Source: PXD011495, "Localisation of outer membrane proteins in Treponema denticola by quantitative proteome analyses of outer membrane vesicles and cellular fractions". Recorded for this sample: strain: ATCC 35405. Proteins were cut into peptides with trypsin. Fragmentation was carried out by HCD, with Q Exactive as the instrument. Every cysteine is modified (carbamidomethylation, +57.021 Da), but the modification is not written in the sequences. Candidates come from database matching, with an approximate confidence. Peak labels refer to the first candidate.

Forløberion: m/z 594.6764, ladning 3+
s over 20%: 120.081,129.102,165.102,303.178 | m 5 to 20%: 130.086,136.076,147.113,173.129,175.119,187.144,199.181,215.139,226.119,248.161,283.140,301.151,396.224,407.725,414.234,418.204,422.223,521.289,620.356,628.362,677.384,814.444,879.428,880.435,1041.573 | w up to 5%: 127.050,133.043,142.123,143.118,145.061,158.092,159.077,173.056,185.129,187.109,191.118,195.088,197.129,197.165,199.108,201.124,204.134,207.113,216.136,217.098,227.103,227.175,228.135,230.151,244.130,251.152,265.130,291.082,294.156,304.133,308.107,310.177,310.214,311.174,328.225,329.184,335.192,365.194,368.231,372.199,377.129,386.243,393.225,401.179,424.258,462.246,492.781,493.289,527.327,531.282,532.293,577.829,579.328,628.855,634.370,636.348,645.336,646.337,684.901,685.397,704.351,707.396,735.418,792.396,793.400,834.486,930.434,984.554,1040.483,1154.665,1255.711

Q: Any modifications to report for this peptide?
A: No, there is none to report.

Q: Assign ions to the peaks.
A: y1 +K = 147.113; y2 +T = 248.161; y3 +S = 335.192; y4 +S = 422.223; y5 +V = 521.289; y6 +V = 620.356; y7 +G = 677.384; y8 +H = 814.444; y8++ = 407.725; y10 +GI = 984.554; y10++ = 492.781; y11 +G = 1041.573; y12 +I = 1154.665; y12++ = 577.829; y13 +T = 1255.711; y14++ +I = 684.901; b2 +GD = 173.056; b3 +K = 301.151; b4 +I = 414.234; b5 +I = 527.327; b6 +T = 628.362; y1-H2O = 129.102; y1-NH3 = 130.086; y2-H2O = 230.151; b3-H2O = 283.140; b4-H2O = 396.224; b4-NH3++ = 199.108; a2 = 145.061; a4 = 386.243; int(IGG) = 228.135; int(HGV) = 294.156; int(IIT-H2O) = 310.214; int(IIT) = 328.225; int(TIGG) = 329.184; int(GGIH) = 365.194; int(HGVV) = 393.225; y14++ 13C = 685.397

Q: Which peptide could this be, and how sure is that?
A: {"GDKIITIGGIHGVVSSTK": "confident, 99%"}
Apparently also in the isolation window: FCSFNIDGAR, 2+, precursor 593.77. Ions: y1 = 175.119; y3 = 303.178; b2 = 308.107; y4 = 418.204; y6 = 645.336; y8 = 879.428